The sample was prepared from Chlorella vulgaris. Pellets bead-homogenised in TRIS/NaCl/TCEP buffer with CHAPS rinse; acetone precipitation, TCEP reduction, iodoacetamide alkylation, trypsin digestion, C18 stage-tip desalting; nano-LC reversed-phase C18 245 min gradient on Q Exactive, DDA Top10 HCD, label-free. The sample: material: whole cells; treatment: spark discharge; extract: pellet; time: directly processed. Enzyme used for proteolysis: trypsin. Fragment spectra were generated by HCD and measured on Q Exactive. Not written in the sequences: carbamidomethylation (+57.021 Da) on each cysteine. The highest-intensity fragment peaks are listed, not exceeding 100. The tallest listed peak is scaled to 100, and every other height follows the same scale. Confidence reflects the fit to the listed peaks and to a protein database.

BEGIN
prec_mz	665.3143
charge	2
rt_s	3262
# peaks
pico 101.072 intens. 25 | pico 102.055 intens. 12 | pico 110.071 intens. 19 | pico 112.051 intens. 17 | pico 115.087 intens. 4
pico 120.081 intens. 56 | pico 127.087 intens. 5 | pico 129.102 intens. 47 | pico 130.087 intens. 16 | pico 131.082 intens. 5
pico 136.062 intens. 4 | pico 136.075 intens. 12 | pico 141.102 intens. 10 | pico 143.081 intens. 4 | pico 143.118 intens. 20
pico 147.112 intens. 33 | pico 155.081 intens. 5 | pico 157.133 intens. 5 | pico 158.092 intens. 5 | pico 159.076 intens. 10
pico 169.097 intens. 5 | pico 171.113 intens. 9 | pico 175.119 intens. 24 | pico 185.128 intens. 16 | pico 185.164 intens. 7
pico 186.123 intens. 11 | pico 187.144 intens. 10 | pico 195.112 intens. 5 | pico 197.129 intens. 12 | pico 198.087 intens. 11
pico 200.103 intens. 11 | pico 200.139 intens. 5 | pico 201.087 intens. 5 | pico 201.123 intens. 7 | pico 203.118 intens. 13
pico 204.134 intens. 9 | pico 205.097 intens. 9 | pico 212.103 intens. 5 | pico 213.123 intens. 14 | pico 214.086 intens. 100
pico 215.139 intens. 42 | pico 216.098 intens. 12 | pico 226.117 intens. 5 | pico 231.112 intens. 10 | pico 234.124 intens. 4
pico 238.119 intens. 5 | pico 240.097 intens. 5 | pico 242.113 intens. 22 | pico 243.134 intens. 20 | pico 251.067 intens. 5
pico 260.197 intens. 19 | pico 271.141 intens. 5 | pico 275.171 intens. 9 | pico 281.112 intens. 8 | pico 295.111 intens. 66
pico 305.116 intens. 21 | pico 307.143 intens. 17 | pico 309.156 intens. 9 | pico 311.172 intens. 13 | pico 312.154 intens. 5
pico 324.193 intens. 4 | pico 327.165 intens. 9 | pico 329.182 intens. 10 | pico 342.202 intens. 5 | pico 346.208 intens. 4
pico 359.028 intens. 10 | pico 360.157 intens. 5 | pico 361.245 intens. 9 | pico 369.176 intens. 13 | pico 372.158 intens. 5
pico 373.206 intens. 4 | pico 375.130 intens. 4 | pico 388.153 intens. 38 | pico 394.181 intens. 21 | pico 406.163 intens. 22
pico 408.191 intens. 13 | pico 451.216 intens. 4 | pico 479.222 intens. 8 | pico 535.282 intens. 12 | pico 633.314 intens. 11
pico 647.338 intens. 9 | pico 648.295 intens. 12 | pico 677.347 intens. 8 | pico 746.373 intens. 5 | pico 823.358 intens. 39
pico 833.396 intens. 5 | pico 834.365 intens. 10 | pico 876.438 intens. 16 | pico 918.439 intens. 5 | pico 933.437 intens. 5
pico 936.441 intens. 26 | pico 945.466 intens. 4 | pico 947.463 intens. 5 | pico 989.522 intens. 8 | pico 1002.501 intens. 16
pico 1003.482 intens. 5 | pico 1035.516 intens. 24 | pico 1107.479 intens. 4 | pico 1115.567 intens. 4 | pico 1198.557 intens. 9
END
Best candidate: FM[+15.9949]VIGTGEATCK
Certainty: secure
Lower-ranked matches: n/a
Precursor error: +2.7 ppm | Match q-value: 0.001 | Source protein: Rubredoxin-like domain-containing protein (D9Q98_005525, A0A9D4TLZ0) | Protein positions: 83-94 | Measured neutral mass: 1328.614 Da | Residues whose order the peaks leave open: F1-M2, G5-E8
Fragment matches:
mz,ion
147.112,y1
307.143,y2
408.191,y3
479.222,y4
823.358,y8
936.441,y9
1035.516,y10
295.111,b2
394.181,b3
129.102,y1-H2O
130.087,y1-NH3
918.439,y9-H2O
231.112,b2-CH4SO
833.396,b8-H2O
633.314,parent-CH4SO++
198.087,int. GTG-H2O
216.098,int. GTG
329.182,int. IGTG
102.055,E immonium
120.081,F immonium